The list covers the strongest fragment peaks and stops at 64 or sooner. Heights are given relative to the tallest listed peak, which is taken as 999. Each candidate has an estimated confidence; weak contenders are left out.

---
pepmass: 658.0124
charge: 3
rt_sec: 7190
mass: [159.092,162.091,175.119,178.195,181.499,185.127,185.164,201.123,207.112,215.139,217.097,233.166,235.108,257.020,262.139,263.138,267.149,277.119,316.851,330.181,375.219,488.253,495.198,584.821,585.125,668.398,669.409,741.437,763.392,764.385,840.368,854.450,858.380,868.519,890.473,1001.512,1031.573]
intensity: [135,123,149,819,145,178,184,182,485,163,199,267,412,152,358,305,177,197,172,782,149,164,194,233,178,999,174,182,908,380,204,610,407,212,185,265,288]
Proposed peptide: FSLVPMEHYSLPPVIDK (0.99)
Molecular formula: C93H142N20O25S
Calculated monoisotopic mass: 1971.0176 Da
Share of listed intensity explained: 48%
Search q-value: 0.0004
Organism: Homo sapiens
Observed mass: 1971.015 Da
Residues whose order the peaks leave open: F1-S2, L3-V4, P5-E7, S10-L11, P12-V14, D16-K17
Ion assignments: 262.139: y2 +DK; 375.219: y3 +I; 668.398: y6 +PPV; 868.519: y8 +SL; 1031.573: y9 +Y; 584.821: y10^2+ +H; 763.392: y13^2+ +PME; 235.108: b2 +FS; 217.097: b2-H2O; 330.181: b3-H2O; 207.112: a2; 201.123: int. SL; 495.198: int. PMEH

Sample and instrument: Origin (species): Homo sapiens. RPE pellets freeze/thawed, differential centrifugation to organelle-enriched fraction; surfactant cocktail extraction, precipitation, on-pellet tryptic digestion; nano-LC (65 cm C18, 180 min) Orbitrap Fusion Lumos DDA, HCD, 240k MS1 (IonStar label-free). Recorded for this sample: material: retinal pigment epithelium, organelle-enriched fraction; clinical group: early AMD (Minnesota Grading System stage 2). The protease here was trypsin. The instrument in this experiment was Orbitrap Fusion Lumos.